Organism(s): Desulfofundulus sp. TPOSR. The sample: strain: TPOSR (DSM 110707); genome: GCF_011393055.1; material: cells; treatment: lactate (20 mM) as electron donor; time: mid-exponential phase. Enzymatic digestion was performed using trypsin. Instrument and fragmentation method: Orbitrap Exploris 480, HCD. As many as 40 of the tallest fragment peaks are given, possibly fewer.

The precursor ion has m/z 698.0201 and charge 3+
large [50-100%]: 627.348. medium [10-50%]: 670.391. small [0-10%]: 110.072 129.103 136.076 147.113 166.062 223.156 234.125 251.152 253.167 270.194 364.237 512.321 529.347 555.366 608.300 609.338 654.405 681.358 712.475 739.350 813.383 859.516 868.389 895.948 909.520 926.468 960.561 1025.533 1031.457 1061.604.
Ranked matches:
* LHLDEMEYTTM(ox)PQVLKK	secure, 99%
Modifications: oxidation on M11
Molecular formula: C92H150N22O29S2
Calculated mass: 2091.0380 Da
Share of listed intensity explained: 19%
Cleavages seen: 10 of 16
From protein: Fructose-1,6-bisphosphate aldolase/phosphatase (fbp, A0A1M6EZI1)
Neutral mass: 2091.038 Da
Order taken from the database: L1-H2, D4-E5, P12-K16
Assigned peaks:
ion	m/z
immonium H	110.072
y1-H2O+	129.103
immonium Y	136.076
y1+	147.113
a2+	223.156
b2+	251.152
b3+	364.237
b5+	608.300
y6+	712.475
b6+	739.350
y7+	859.516
b7+	868.389
y8+	960.561
b8+	1031.457
y9+	1061.604